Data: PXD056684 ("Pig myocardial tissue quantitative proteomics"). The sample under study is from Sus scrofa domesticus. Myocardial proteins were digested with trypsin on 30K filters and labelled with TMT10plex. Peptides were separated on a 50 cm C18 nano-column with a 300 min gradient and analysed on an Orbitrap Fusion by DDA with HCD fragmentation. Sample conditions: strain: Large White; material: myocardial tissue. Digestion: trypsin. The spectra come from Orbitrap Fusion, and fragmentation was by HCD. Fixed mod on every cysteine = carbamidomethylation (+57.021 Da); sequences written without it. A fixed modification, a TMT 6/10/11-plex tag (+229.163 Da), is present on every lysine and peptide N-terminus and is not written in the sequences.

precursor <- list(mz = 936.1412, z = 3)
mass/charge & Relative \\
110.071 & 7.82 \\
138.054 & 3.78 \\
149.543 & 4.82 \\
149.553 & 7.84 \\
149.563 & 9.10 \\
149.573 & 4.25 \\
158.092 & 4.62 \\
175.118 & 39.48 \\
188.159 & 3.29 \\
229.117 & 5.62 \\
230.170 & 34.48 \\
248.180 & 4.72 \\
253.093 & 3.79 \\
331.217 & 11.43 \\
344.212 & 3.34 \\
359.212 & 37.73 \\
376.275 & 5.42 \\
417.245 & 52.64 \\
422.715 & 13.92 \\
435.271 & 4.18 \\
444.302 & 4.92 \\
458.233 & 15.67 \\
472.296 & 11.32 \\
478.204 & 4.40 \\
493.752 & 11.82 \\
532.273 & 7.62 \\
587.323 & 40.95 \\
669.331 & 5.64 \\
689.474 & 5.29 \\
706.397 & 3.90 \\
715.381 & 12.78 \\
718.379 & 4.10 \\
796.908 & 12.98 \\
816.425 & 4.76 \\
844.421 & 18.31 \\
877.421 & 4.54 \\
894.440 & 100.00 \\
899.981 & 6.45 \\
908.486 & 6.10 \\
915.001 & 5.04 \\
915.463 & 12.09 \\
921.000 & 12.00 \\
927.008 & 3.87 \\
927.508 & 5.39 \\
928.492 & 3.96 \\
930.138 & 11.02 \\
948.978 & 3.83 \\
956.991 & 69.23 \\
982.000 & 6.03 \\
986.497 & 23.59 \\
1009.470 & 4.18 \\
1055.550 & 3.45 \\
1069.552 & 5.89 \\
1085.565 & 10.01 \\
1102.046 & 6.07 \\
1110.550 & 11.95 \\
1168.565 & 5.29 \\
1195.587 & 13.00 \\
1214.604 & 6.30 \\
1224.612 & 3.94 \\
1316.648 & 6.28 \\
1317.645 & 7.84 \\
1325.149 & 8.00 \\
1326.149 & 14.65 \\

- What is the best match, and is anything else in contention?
  EIDQEAAVEVSQLRDPQHDLER (99%)

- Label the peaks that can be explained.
  * 894.440 = y(7)
* 956.991 = b(15)^2
* 417.245 = y(3)
* 587.323 = b(3)
* 175.118 = y(1)
* 359.212 = b(1)
* 230.170 = tag ion
* 986.497 = b(7)
* 844.421 = b(5)
* 1195.587 = b(19)^2
* 796.908 = y(13)^2
* 715.381 = b(4)
* 915.463 = b(6)
* 1110.550 = y(19)^2
* 331.217 = a(1)
* 472.296 = b(2)
* 930.138 = precursor-18^3
* 1085.565 = b(8)
* 110.071 = imm H
* 532.273 = y(4)
* 1214.604 = b(9)
* 1316.648 = b(21)^2
* 1102.046 = y(19)-17^2
* 982.000 = y(17)^2
* 1069.552 = b(17)^2
* 669.331 = y(5)
* 229.117 = int ID
* 444.302 = a(2)
* 816.425 = a(5)
* 158.092 = y(1)-17
* 877.421 = y(7)-17
* 478.204 = int DPQH
* 1009.470 = y(8)
* 1224.612 = y(21)^2
* 253.093 = int HD

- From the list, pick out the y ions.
  y1, y3, y4, y5, y7, y8, y13, y17, y19 and y21.

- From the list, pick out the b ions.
  b1, b2, b3, b4, b5, b6, b7, b8, b9, b15, b17, b19 and b21.

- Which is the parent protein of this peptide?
  Ubiquinol-cytochrome c reductase, Rieske iron-sulfur polypeptide 1 (UQCRFS1, F1RNZ1), residues 208 to 229; number of other genes with the same peptide: 10.